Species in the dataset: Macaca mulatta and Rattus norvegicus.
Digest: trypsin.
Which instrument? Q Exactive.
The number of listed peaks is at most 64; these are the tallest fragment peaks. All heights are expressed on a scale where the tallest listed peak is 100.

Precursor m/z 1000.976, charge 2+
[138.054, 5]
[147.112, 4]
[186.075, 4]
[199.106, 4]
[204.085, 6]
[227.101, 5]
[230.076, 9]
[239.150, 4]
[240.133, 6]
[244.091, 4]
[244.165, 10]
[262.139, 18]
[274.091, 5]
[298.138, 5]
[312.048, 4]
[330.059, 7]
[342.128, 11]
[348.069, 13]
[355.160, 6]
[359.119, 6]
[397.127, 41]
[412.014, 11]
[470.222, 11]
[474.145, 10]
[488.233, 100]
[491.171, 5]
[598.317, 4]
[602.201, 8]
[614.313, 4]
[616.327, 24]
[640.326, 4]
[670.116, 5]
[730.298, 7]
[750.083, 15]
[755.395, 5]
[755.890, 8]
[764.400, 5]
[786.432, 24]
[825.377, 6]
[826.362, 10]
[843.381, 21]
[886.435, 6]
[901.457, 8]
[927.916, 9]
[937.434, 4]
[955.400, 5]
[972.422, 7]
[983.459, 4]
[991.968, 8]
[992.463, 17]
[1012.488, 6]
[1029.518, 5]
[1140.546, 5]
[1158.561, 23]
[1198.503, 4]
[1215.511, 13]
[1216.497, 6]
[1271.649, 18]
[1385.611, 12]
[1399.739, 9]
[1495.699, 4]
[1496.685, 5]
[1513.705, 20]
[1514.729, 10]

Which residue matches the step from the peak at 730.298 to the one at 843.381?
Taking the difference yields 113.083, in agreement with leucine or isoleucine (L/I), residue mass 113.084.

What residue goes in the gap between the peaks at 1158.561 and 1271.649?
A difference of 113.088 is observed; it matches leucine or isoleucine (L/I), residue mass 113.084.

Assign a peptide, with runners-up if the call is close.
NDEDQKIEQDGIKPEDK
ID confidence: 99%
Alternative assignments: none in contention

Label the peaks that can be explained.
y1 at 147.112, internal-PE-CO at 199.106, internal-PE at 227.101, b2 at 230.076, internal-DQ at 244.091, y2 at 262.139, internal-PED at 342.128, b3 at 359.119, y4-H2O at 470.222, b4 at 474.145, y4 at 488.233, y5-H2O at 598.317, b5 at 602.201, y5 at 616.327, b6 at 730.298, y13-H2O++ at 755.395, y13-NH3++ at 755.890, y13++ at 764.400, y7 at 786.432, b7-H2O at 825.377, b7-NH3 at 826.362, b7 at 843.381, y15++ at 886.435, y8 at 901.457, b16++ at 927.916, b8-NH3 at 955.400, b8 at 972.422, precursor-H2O++ at 991.968, precursor-NH3++ at 992.463, y9-NH3 at 1012.488, y9 at 1029.518, y10-H2O at 1140.546, y10 at 1158.561, b10 at 1215.511, y11 at 1271.649, b12 at 1385.611, y12 at 1399.739, b13-H2O at 1495.699, b13-NH3 at 1496.685, b13 at 1513.705

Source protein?
Neuromodulin (EGK_11312, G7MKD0, Macaca mulatta), residues 51 to 67 (not unique: other genes encoding it, 1).

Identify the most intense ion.
The peak at m/z 488.233 is assigned to y4, which represents the last 4 residues (PEDK), charge 1+.

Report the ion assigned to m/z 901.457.
m/z 901.457 is labelled y8, which refers to the last 8 residues (DGIKPEDK), charge 1+.

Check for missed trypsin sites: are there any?
Missed cleavages: 1; C-terminal to K6.